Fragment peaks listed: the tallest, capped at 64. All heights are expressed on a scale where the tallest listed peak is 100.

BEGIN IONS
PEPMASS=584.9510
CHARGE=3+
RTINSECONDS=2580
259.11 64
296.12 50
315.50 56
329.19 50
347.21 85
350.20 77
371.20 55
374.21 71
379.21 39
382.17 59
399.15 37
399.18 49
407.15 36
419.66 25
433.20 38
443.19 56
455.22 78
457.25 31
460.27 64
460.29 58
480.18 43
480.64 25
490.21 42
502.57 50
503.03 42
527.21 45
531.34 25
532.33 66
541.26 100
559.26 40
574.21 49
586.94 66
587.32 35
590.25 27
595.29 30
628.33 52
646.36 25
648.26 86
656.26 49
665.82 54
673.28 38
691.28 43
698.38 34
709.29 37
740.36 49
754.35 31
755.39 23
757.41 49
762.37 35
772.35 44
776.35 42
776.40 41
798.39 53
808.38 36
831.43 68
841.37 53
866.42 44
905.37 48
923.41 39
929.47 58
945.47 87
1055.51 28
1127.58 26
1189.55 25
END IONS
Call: ETTEFTVNGQDALATR - 90%
Mods: none
Formula: C73H117N21O29
Precursor mass error: -0.8 ppm
Explained intensity: 21%
Protein match: Outer membrane protein beta-barrel domain-containing protein (BKM63_07515, A0A1J7CAI1)
Protein's organism: Flavobacterium johnsoniae
Neutral mass: 1751.831 Da
Order not fixed by the main ion series: E1-T6, G9-Q10, D11-A12, A14-R16
Fragment annotation: y3-18 (329.19), y3 (347.21), y4 (460.29), b5-18 (590.25), y6-18 (628.33), y6 (646.36), b6-18 (691.28), b6 (709.29), b7 (808.38), y8 (831.43), b8-17 (905.37), y9 (945.47), y11-18 (1127.58)

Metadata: The sample analysed here came from Flavobacterium johnsoniae. Proteolysis: trypsin. Instrument for these spectra: timsTOF Pro.